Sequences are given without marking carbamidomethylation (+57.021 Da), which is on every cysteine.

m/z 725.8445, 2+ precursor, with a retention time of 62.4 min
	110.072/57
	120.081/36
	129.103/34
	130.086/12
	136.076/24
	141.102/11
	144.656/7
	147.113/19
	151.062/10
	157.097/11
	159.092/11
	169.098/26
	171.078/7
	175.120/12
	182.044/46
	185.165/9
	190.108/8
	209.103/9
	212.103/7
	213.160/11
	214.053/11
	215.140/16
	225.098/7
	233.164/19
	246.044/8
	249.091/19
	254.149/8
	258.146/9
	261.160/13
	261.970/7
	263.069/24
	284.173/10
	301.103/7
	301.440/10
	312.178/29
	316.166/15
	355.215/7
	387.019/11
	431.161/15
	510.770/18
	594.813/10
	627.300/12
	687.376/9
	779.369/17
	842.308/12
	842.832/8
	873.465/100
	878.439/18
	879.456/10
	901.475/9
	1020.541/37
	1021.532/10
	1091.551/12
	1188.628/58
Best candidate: DM[Oxidation]PAFPLCASLGR (fairly confident, 90%)
PTMs: oxidation on M2 | Calculated mass: 1449.6745 Da | Mass error: -0.0 ppm | Intensity explained: 35% | Backbone bonds with an ion: 4 of 12 | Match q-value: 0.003 | Precursor neutral mass: 1449.674 Da
Marked peaks:
175.120 y1
873.465 y8
1020.541 y9
510.770 y9++
1188.628 y11
594.813 y11++
263.069 b2
431.161 b4
258.146 SLG internal
316.166 PAF internal
120.081 Imm-F

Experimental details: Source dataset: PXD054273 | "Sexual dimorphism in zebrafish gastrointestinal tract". The sample derives from Danio rerio. Sample details: material: gastrointestinal tract. enzyme=trypsin. Precursors were fragmented using HCD; instrument: Q Exactive HF.